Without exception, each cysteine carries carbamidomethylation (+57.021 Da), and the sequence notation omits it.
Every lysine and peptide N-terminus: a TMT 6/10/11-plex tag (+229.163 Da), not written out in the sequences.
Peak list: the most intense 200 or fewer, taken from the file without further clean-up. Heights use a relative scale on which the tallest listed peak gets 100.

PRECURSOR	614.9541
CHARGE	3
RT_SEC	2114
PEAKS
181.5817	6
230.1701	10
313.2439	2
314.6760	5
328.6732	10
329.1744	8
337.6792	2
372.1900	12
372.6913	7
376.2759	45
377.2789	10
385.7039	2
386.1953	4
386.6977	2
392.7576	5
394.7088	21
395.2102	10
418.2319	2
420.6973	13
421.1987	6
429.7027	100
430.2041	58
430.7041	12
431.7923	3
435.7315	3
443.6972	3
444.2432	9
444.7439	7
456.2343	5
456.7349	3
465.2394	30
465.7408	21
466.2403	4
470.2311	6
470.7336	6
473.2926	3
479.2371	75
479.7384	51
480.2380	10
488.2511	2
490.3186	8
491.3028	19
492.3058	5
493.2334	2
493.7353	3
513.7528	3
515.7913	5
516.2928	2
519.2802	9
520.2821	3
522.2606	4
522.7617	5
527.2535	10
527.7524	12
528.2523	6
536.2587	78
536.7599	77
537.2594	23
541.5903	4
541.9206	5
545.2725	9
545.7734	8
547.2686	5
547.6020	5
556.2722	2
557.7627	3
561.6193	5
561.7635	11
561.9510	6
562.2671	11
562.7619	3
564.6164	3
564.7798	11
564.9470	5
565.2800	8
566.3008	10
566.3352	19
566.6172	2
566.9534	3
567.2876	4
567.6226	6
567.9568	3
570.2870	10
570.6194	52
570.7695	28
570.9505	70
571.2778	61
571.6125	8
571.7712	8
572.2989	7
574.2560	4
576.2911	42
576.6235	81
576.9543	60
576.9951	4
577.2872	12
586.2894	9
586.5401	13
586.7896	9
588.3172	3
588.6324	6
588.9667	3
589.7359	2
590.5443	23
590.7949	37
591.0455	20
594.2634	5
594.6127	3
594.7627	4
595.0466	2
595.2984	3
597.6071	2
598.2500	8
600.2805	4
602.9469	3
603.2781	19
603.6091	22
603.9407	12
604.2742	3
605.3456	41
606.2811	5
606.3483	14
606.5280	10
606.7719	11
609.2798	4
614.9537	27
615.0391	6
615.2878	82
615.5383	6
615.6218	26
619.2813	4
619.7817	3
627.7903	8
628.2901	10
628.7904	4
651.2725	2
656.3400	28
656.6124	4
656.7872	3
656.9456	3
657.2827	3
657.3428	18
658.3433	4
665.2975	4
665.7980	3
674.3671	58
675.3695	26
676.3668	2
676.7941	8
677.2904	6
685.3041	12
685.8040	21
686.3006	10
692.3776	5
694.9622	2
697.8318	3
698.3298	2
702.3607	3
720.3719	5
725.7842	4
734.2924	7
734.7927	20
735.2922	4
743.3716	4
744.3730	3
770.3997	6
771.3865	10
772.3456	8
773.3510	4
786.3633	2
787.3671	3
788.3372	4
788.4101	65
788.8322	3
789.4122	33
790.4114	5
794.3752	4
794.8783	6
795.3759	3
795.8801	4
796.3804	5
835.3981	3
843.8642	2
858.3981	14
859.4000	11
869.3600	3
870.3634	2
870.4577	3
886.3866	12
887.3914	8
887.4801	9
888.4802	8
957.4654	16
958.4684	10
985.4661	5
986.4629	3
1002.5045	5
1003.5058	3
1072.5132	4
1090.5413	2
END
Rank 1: MGTHSDVNS(+79.97)NDK [99%]
Modifications: phosphorylation on S9 | Chemical formula: C66[13C]8H122N19[15N]2O29PS | Theoretical neutral mass: 1841.8385 Da | From protein: Chromatin remodeling protein (PF3D7_1104200, Q8IIW0) | Residues whose order the peaks leave open: M1-G2
Identified fragments: 429.7027 is b6++ | 536.2587 is b8++ | 536.7599 is b8++ M+1 | 479.2371 is b7++ | 788.4101 is y5-H3PO4 | 430.2041 is b6++ M+1 | 674.3671 is y4-H3PO4 | 479.7384 is b7++ M+1 | 376.2759 is y1 | 605.3456 is y3 | 789.4122 is y5-H3PO4 M+1 | 570.7695 is b9-H3PO4++ | 656.3400 is b4 | 614.9537 is p+++ | 675.3695 is y4-H3PO4 M+1 | 537.2594 is b8++ M+2 | 394.7088 is y5-H3PO4++ | 491.3028 is y2 | 957.4654 is b7 | 858.3981 is b6 | 606.3483 is y3 M+1 | 420.6973 is b6-H2O++ | 886.3866 is y5 | 372.1900 is b5++ | 527.7524 is b8-H2O++ M+1 | 430.7041 is b6++ M+2 | 685.3041 is b11-H3PO4++ | 859.4000 is b6 M+1 | 628.2901 is b10-H3PO4++ M+1 | 230.1701 is tag ion | 395.2102 is y5-H3PO4++ M+1 | 480.2380 is b7++ M+2 | 958.4684 is b7 M+1 | 328.6732 is b4++ | 377.2789 is y1 M+1 | 527.2535 is b8-H2O++ | 444.2432 is y6-H3PO4++ | 545.2725 is y8-H3PO4++ | 519.2802 is b3 | 887.4801 is y6-H3PO4 | 772.3456 is y4 | 329.1744 is b4++ M+1 | 627.7903 is b10-H3PO4++ | 888.4802 is y6-H3PO4 M+1 | 887.3914 is y5 M+1 | 545.7734 is y8-H3PO4++ M+1 | 734.2924 is b11++ | 444.7439 is y6-H3PO4++ M+1 | 372.6913 is b5++ M+1 | 421.1987 is b6-H2O++ M+1 | 528.2523 is b8-H2O++ M+2 | 470.2311 is b7-H2O++ | 470.7336 is b7-H2O++ M+1 | 594.2634 is y8++ | 492.3058 is y2 M+1 | 1002.5045 is y7-H3PO4 | 790.4114 is y5-H3PO4 M+2 | 743.3716 is b5 | 609.2798 is p-NH3+++ | 628.7904 is b10-H3PO4++ M+2 | 773.3510 is y4 M+1 | 594.7627 is y8++ M+1 | 725.7842 is b11-NH3++ | 520.2821 is b3 M+1 | 744.3730 is b5 M+1 | 869.3600 is y5-NH3 | 1003.5058 is y7-H3PO4 M+1 | 443.6972 is y5++ | 588.3172 is y3-NH3 | 473.2926 is y2-H2O | 870.3634 is y5-NH3 M+1 | 676.3668 is y4-H3PO4 M+2 | 493.2334 is y6++ | 418.2319 is b2

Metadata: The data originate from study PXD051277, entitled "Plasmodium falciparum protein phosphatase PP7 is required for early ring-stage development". In terms of species, the sample is from Plasmodium falciparum 3D7. The protein sample was treated with trypsin for digestion. Acquired on Orbitrap Eclipse with CID.